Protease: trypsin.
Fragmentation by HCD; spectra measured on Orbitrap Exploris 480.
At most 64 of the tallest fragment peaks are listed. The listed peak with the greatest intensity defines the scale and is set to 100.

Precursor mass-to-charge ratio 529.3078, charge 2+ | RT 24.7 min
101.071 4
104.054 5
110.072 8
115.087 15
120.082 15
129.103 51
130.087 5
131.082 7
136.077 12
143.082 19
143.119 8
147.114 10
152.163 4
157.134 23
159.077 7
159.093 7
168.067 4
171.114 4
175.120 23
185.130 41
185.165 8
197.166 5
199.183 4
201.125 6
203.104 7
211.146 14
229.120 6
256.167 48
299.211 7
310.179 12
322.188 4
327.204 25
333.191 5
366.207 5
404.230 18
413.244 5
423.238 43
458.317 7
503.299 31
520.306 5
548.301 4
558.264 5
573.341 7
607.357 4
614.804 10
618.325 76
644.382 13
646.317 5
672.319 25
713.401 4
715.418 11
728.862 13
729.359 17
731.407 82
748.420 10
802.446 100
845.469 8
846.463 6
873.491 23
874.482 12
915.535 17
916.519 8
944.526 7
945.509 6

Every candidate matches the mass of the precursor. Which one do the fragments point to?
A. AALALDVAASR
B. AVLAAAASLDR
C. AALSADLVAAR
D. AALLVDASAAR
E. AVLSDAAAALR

Option A, AALALDVAASR. How many b and y ions does each candidate match? 12 for A, 2 for B, 7 for C, 6 for D and 2 for E.

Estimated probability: 99%
Assignments: y1 = 175.12, y3 = 333.19, y4 = 404.23, y5 = 503.30, y6 = 618.33, y7 = 731.41, y7 2+ = 366.21, y8 = 802.45, y9 = 915.54, b2 = 143.08, b3 = 256.17, b4 = 327.20, y7-H2O = 713.40, a2 = 115.09, a4 = 299.21, precursor-H2O 2+ = 520.31, int(AS-CO) = 131.08, int(VA-CO) = 143.12, int(AL-CO) = 157.13, int(AS) = 159.08, int(VA) = 171.11, int(AL) = 185.13, int(LD-CO) = 201.13, int(LD) = 229.12, int(LALD) = 413.24